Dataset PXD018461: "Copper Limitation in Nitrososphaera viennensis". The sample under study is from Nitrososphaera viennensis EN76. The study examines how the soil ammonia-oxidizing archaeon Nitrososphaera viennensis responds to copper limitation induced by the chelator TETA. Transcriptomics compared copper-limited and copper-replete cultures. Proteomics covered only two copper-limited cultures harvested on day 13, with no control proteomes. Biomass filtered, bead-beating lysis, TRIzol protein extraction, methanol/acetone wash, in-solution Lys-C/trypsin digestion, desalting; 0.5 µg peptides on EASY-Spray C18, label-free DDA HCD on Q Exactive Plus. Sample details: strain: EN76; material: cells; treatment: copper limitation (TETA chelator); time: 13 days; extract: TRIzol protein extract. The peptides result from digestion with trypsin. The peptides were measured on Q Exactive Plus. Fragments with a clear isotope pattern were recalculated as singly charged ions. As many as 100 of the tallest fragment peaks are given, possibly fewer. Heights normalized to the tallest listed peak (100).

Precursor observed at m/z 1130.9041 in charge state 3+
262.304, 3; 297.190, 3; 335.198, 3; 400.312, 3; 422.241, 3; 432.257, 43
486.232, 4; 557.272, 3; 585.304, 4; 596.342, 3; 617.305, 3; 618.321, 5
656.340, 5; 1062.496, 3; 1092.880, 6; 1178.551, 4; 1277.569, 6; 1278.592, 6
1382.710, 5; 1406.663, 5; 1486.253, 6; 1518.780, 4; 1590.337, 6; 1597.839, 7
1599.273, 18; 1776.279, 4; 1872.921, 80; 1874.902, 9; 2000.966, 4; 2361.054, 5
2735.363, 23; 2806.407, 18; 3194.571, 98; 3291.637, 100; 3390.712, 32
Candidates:
1. VPPQYAGQSYSVIKPAGELKSEEWQADGSLR (confidence 90%)
Precursor mass error: +0.4 ppm
Matched intensity: 68%
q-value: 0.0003
Protein: Putative ribosome maturation protein SDO1 (NVIE_000230, A0A060HKU3)
Order not shown by the fragments: P3-Q4, G7-S11, V12-K14, P15-K20, S21-Q25, A26-D27, G28-R31
Fragment annotation: y4 at 432.257; y6 at 618.321; y11 at 1277.569; y25 at 2735.363; y26 at 2806.407; y29 at 3194.571; y30 at 3291.637; b4 at 422.241; b5 at 585.304; b6 at 656.340; b11 at 1178.551; b14 at 1518.780; b15-18 at 1597.839; prec at 3390.712; internal-KPA at 297.190; internal-PPQY at 486.232; internal-PPQYA at 557.272; internal-PAGELK at 596.342